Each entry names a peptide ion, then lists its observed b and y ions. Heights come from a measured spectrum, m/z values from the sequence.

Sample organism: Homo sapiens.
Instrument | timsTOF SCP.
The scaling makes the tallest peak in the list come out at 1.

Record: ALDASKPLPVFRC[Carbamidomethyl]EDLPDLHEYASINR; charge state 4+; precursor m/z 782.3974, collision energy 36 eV
BEGIN PEAKS
300.155 <0.117> b3
371.193 <0.776> b4
458.225 <0.745> b5
489.278 <0.511> y4
495.244 <0.660> y8²⁺
496.792 <0.745> b10²⁺
551.786 <1.000> y9²⁺
560.315 <0.660> y5
586.320 <0.596> b6
714.367 <0.702> y12²⁺
723.378 <0.511> y6
796.456 <0.426> b8
852.421 <0.287> y7
955.496 <0.330> b17²⁺
989.480 <0.106> y8
1102.564 <0.266> y9
END PEAKS

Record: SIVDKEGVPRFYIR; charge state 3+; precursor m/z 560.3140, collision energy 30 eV
BEGIN PEAKS
415.219 <0.578> b4
426.248 <0.532> y6²⁺
504.293 <0.670> y8²⁺
568.814 <0.440> y9²⁺
598.335 <0.330> y4
614.838 <0.422> b11²⁺
632.862 <0.395> y10²⁺
690.375 <1.000> y11²⁺
696.370 <0.542> b12²⁺
739.909 <0.615> y12²⁺
796.451 <0.312> y13²⁺
END PEAKS

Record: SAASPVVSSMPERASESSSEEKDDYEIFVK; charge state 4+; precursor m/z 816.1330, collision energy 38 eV
BEGIN PEAKS
230.114 <0.837> b3
246.181 <0.717> y2
317.146 <0.728> b4
414.198 <0.685> b5
457.237 <0.826> y7²⁺
635.376 <0.283> y5
643.319 <0.957> y10²⁺
685.840 <0.435> b14²⁺
707.840 <1.000> y11²⁺
729.356 <0.467> b15²⁺
751.357 <0.728> y12²⁺
786.399 <0.098> b9
794.872 <0.793> y13²⁺
798.440 <0.359> y6
838.388 <0.533> y14²⁺
913.467 <0.239> y7
917.440 <0.576> b10
END PEAKS

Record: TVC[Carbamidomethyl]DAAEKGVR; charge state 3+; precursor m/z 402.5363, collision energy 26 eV
BEGIN PEAKS
331.209 <0.765> y3
365.714 <0.622> y7²⁺
459.304 <1.000> y4
503.243 <0.219> y9²⁺
588.346 <0.269> y5
659.383 <0.235> y6
730.421 <0.076> y7
845.448 <0.428> y8
1005.478 <0.471> y9
END PEAKS

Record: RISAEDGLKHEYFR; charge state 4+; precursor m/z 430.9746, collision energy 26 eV
BEGIN PEAKS
270.192 <0.385> b2
322.187 <0.170> y2
357.224 <0.755> b3
376.180 <0.444> y5²⁺
428.262 <1.000> b4
440.227 <0.874> y6²⁺
485.251 <0.185> y3
496.769 <0.422> y7²⁺
525.280 <0.585> y8²⁺
557.304 <0.437> b5
582.793 <0.355> y9²⁺
614.293 <0.281> y4
672.331 <0.341> b6
726.349 <0.622> y12²⁺
751.352 <0.444> y5
879.447 <0.081> y6
END PEAKS

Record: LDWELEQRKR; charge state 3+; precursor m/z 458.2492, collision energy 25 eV
BEGIN PEAKS
294.190 <0.324> y4²⁺
303.214 <0.045> y2
358.712 <0.188> y5²⁺
415.254 <0.334> y6²⁺
479.775 <0.481> y7²⁺
544.240 <0.268> b4
572.815 <0.767> y8²⁺
587.374 <0.181> y4
630.328 <1.000> y9²⁺
716.416 <0.254> y5
829.500 <0.080> y6
END PEAKS